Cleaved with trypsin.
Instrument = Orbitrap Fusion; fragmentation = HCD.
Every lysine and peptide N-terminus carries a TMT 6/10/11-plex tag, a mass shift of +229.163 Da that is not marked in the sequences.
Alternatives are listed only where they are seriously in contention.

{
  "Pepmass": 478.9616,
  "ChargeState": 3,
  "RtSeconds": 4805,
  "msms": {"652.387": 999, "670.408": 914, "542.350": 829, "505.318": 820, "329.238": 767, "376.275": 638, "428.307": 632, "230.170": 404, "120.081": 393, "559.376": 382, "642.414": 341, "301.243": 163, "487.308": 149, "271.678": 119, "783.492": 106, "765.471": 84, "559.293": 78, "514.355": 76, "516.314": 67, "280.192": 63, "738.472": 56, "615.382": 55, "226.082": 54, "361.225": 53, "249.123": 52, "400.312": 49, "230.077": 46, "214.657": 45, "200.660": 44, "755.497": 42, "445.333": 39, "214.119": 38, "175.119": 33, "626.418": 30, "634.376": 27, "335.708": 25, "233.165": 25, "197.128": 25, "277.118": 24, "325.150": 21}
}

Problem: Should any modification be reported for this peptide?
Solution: The answer is no.

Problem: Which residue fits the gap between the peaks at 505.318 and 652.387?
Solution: They sit 147.069 apart, and that matches phenylalanine (F) (residue mass 147.068).

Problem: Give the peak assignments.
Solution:
- y1 +K, 376.28
- y2 +E, 505.32
- y3 +F, 652.39
- y4 +L, 765.47
- b1 +V, 329.24
- b2 +V, 428.31
- b3 +N, 542.35
- b4 +Q, 670.41
- b5 +L, 783.49
- y2-H2O, 487.31
- y3-H2O, 634.38
- a1, 301.24
- a2, 400.31
- a3, 514.36
- a4, 642.41
- a5, 755.50
- int VN, 214.12
- int FE-CO, 249.12
- int FE, 277.12
- immonium F, 120.08
- tag ion, 230.17

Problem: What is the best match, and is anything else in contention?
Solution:
1) VVNQLFEK (prob. 0.99)

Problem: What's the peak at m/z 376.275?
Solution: m/z 376.275 is y1: the last residue (K), charge 1+.

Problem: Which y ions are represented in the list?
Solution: y1, y2, y3 and y4.

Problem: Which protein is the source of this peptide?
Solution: Large ribosomal subunit protein eL8 (RpL7A, P46223), residues 32 to 39.

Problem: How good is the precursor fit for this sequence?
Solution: Theoretical m/z = 478.9622, thus error = -1.3 ppm.